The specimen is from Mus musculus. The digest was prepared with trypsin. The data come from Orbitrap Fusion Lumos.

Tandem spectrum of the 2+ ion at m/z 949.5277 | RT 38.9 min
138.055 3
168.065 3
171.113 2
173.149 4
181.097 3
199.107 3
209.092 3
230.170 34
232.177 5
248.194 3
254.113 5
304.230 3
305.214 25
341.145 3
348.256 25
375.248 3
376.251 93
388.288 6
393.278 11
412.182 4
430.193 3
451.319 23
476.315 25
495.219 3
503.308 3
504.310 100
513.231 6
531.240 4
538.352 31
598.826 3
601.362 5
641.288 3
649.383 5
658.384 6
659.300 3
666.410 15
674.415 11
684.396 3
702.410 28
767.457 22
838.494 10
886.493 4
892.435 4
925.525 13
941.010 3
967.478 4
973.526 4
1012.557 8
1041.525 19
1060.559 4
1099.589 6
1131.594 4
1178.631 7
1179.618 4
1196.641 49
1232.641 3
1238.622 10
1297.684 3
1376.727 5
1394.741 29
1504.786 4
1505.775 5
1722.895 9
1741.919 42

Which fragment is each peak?
451.32 [y1+ +K(tmtpro)] | 538.35 [y2+ +S] | 666.41 [y3+ +Q] | 767.46 [y4+ +T] | 838.49 [y5+ +A] | 925.53 [y6+ +S] | 1012.56 [y7+ +S] | 1099.59 [y8+ +S] | 1196.64 [y9+ +P] | 598.83 [y9++] | 1297.68 [y10+ +T] | 1394.74 [y11+ +P] | 376.25 [b1+ +(tmtpro)-A] | 504.31 [b2+ +Q] | 601.36 [b3+ +P] | 702.41 [b4+ +T] | 886.49 [b6+ +PS] | 973.53 [b7+ +S] | 1060.56 [b8+ +S] | 1131.59 [b9+ +A] | 1232.64 [b10+ +T] | 649.38 [y3-NH3+] | 1178.63 [y9-H2O+] | 1179.62 [y9-NH3+] | 1376.73 [y11-H2O+] | 1504.79 [y12-H2O+] | 1505.78 [y12-NH3+] | 684.40 [b4-H2O+] | 348.26 [a1+] | 476.32 [a2+] | 674.42 [a4+] | 941.01 [prec-NH3++] | 171.11 [PT-CO internal] | 181.10 [PT-H2O internal] | 199.11 [PT internal] | 430.19 [PSSSA internal] | 531.24 [PSSSAT internal] | 305.21 [cleaved tag]

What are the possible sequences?
1. (tmtpro)-AQPTPSSSATQSK(tmtpro): very strong

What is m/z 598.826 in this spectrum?
m/z 598.826 is labelled y9++, which refers to the last 9 residues (PSSSATQSK), charge 2+.

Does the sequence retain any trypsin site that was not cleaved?
No site was missed.

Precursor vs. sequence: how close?
m/z calculated: 949.5274. Resulting error: +0.3 ppm.

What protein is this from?
WD repeat-containing protein 5 (Wdr5, P61965), residues 15 to 27.